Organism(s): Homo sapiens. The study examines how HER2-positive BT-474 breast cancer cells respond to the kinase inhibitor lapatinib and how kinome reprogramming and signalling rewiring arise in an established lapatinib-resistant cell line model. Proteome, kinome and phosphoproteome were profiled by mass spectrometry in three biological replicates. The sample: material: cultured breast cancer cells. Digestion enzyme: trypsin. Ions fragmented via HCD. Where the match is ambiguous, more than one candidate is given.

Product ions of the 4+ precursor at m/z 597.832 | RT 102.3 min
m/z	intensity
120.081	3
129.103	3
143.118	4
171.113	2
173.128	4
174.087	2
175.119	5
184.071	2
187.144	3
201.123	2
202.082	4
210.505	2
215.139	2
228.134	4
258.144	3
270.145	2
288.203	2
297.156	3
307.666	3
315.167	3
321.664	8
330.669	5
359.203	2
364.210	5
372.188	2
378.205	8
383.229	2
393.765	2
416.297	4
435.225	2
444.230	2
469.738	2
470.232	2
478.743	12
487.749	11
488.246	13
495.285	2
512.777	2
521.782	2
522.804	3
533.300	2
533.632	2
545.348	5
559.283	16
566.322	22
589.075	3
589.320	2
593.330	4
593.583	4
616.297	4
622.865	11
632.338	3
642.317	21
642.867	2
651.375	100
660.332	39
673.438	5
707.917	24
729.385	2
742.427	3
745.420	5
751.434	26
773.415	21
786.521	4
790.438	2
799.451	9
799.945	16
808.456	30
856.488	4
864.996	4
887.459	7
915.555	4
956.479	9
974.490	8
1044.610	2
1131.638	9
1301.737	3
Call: RTTEATLNSLGISEELKEKLR
Est. probability: 99%
Mods: none | Molecular formula: C101H178N30O36 | Calculated monoisotopic mass: 2387.3020 Da | Explained intensity: 92% | Cleavages seen: 17 of 20 | Taxon: Homo sapiens | Precursor neutral mass: 2387.299 Da | Residues the ladder does not order: R1-T3, K17-E18
Identified fragments: y(1) (175.119) | y(2) (288.203) | y(3) (416.297) | y(5) (673.438) | y(6) (786.521) | y(6)++ (393.765) | y(7) (915.555) | y(8) (1044.610) | y(8)++ (522.804) | y(9) (1131.638) | y(9)++ (566.322) | y(10)++ (622.865) | y(11) (1301.737) | y(11)++ (651.375) | y(12)++ (707.917) | y(13)++ (751.434) | y(14)++ (808.456) | y(15)++ (864.996) | b(3) (359.203) | b(4) (488.246) | b(5) (559.283) | b(6) (660.332) | b(6)++ (330.669) | b(7) (773.415) | b(8) (887.459) | b(8)++ (444.230) | b(9) (974.490) | b(9)++ (487.749) | y(11)-NH3++ (642.867) | y(13)-H2O++ (742.427) | y(14)-H2O++ (799.451) | y(14)-NH3++ (799.945) | y(15)-NH3++ (856.488) | b(4)-H2O (470.232) | b(6)-H2O (642.317) | b(6)-H2O++ (321.664) | b(7)-H2O++ (378.205) | b(8)-H2O++ (435.225) | b(9)-H2O (956.479) | b(9)-H2O++ (478.743) | a(6) (632.338) | a(7) (745.420) | precursor-H2O++++ (593.330) | int(LG-CO) (143.118) | int(LG) (171.113) | int(SL-CO) (173.128) | int(NS-CO) (174.087) | int(NS-H2O) (184.071) | int(TL-CO) (187.144) | int(SL) (201.123) | int(NS) (202.082) | int(TL) (215.139) | int(LN) (228.134) | int(KE) (258.144) | int(LNS-H2O) (297.156) | int(LNS) (315.167) | int(NSLG) (372.188) | precursor-H2O++++ isotope (593.583)